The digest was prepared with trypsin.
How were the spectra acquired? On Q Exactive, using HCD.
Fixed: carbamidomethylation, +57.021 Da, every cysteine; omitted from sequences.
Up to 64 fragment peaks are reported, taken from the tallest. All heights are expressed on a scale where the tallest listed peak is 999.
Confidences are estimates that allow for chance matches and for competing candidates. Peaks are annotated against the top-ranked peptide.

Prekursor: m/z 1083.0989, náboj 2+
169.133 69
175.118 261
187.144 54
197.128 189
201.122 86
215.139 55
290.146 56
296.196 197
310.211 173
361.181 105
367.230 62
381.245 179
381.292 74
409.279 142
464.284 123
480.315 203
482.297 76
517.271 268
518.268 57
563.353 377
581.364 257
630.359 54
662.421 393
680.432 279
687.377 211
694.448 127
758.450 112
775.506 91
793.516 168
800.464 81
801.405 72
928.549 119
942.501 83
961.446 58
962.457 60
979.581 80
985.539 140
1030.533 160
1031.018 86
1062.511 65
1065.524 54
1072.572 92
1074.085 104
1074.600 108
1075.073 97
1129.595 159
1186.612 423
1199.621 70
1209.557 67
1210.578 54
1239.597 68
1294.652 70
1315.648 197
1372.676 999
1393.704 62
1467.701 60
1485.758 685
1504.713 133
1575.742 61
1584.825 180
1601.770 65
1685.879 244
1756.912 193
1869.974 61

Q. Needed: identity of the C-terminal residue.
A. R, arginine.

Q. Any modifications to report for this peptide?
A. None to report.

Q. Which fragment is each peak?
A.
1372.676 y16+
1485.758 y17+
1186.612 y14+
662.421 b7-H2O+
563.353 b6-H2O+
680.432 b7+
517.271 y5+
175.118 y1+
581.364 b6+
1685.879 y19+
687.377 y7+
480.315 b5+
1315.648 y15+
296.196 b3+
1756.912 y20+
197.128 b2+
1584.825 y18+
381.245 int PVIA
310.211 int PVI
793.516 b8+
1129.595 y13+
409.279 b4+
985.539 y11+
361.181 y3+
1074.085 p-H2O++
1072.572 y12+
775.506 b8-H2O+
201.122 int TV
800.464 y8+
979.581 b10+
482.297 int PVIAT
169.133 a2+
290.146 y2+
630.359 y6+

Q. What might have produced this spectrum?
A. VPVIATVIGEGGSGGALGIGVADR - high, 99%

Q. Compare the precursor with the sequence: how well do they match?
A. Computed m/z 1083.0999, giving -0.9 ppm error.

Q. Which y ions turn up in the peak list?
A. y1, y2, y3, y5, y6, y7, y8, y11, y12, y13, y14, y15, y16, y17, y18, y19 and y20.

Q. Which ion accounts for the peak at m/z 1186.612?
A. The peak at m/z 1186.612 is y14+: the last 14 residues (GGSGGALGIGVADR), charge 1+.

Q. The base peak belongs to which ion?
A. You are looking at y16+ at m/z 1372.676, which corresponds to the last 16 residues (GEGGSGGALGIGVADR), charge 1+.